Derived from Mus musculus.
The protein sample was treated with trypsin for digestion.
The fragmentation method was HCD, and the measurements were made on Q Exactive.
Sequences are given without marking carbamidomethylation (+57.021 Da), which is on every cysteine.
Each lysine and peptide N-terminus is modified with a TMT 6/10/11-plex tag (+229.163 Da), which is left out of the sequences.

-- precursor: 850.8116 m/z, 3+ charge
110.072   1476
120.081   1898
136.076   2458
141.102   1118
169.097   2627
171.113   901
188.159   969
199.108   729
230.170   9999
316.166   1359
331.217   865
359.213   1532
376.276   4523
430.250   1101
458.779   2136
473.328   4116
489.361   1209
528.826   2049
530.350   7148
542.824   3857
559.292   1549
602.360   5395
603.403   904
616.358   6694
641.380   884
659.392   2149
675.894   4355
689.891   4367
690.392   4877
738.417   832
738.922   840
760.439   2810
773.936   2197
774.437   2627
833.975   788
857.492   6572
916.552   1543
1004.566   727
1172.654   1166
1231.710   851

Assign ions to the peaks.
[(120.08, "F immonium"), (141.10, "int PA-CO"), (169.10, "int PA"), (171.11, "int PT-CO"), (199.11, "int PT"), (230.17, "tag ion"), (316.17, "int PAF"), (331.22, "a1"), (359.21, "b1"), (376.28, "y1"), (430.25, "b2"), (458.78, "b4^2"), (473.33, "y2"), (530.35, "y3"), (542.82, "b6^2"), (559.29, "b3"), (616.36, "b7^2"), (641.38, "y4-H2O"), (659.39, "y4"), (689.89, "b8^2"), (690.39, "b8^2 M+1"), (738.42, "b9^2"), (738.92, "b9^2 M+1"), (760.44, "y5"), (773.94, "b10^2"), (774.44, "b10^2 M+1"), (857.49, "y6"), (916.55, "b4"), (1004.57, "y7"), (1172.65, "y9"), (1231.71, "b7")]

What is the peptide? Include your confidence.
EAEKPAFFPAFPTEGPK
Match probability: 0.99
Lower-ranked matches: -

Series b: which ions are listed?
b1, b2, b3, b4, b6, b7, b8, b9 and b10.

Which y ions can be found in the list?
y1, y2, y3, y4, y5, y6, y7 and y9.

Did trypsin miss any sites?
None.